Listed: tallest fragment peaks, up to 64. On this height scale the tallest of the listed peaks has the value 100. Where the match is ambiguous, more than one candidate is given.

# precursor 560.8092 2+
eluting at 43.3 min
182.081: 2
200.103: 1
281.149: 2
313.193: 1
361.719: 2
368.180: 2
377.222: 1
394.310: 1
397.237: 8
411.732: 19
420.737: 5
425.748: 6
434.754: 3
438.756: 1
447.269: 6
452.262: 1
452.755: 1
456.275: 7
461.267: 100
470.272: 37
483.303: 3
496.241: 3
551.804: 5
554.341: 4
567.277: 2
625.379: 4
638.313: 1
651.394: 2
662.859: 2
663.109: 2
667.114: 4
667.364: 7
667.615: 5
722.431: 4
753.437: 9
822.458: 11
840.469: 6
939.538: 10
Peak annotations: y1 182.081 | y2 281.149 | y3 368.180 | y4 496.241 | b5 625.379 | b5 2+ 313.193 | b6 753.437 | b6 2+ 377.222 | b7 840.469 | b7 2+ 420.737 | b8 939.538 | b8 2+ 470.272 | b7-H2O 822.458 | b7-H2O 2+ 411.732 | b8-H2O 2+ 461.267 | p-H2O 2+ 551.804
Call: LRNQLQSVY 0.95
Modified residues: none
Elemental formula: C49H81N15O15
Monoisotopic mass: 1119.6037 Da
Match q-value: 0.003
Species: Homo sapiens
Measured neutral mass: 1119.604 Da
Order not shown by the fragments: L1-L5

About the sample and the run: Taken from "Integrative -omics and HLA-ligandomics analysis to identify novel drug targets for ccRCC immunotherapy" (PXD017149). The sample was taken from Homo sapiens. Experimental condition: material: tumor tissue; clinical group: clear cell renal cell carcinoma; extract: HLA class I peptides (W6/32 immunoprecipitation). The analysis was done without digesting the sample with a protease. Mass spectrometer LTQ Orbitrap, fragmentation CID.